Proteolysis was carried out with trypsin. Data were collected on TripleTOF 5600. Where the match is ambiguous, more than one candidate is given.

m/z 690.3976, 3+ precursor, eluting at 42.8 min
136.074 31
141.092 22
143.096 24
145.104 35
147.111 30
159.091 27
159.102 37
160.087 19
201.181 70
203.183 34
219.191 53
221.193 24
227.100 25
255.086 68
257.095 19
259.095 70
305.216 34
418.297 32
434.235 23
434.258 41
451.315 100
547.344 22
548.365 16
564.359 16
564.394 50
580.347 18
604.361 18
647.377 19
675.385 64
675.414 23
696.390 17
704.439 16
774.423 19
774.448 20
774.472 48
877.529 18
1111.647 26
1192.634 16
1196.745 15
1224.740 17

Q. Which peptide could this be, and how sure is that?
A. {"(+304.21)-ELQVMTGEISILK(+304.21)": 0.99}

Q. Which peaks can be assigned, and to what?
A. 451.315 is y1, 564.394 is y2, 434.258 is b1, 547.344 is b2, 675.385 is b3, 774.472 is b4, 1192.634 is b8, 305.216 is cleaved tag

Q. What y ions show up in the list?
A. y1 and y2.